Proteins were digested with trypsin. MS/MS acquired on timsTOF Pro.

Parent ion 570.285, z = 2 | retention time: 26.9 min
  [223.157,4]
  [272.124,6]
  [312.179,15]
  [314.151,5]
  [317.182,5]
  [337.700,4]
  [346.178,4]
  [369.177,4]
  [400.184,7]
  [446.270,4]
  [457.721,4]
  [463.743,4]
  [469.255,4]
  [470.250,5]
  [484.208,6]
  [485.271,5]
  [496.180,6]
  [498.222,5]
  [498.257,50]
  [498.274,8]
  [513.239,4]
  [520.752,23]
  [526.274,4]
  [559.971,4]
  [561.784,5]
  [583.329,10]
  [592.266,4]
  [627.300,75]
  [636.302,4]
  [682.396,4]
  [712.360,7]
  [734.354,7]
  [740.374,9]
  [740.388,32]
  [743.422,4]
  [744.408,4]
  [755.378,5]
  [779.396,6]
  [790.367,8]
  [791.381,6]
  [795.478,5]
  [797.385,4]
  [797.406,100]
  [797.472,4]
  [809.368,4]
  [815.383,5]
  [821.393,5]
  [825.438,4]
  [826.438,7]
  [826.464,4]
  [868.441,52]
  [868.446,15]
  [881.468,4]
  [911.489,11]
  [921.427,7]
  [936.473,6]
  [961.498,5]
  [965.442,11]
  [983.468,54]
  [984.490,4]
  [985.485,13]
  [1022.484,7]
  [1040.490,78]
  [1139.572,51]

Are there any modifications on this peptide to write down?
No, none to report.

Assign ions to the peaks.
312.179,y2 +HR
498.257,y3 +W
627.300,y4 +E
740.388,y5 +L
797.406,y6 +G
868.441,y7 +A
983.468,y8 +D
1040.490,y9 +G
520.752,y9++
272.124,b3 +VGD
400.184,b5 +AG
965.442,b9
779.396,y6-H2O
1022.484,y9-H2O

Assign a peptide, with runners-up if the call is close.
VGDAGLEWHR [99%]

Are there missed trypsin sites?
No site was missed.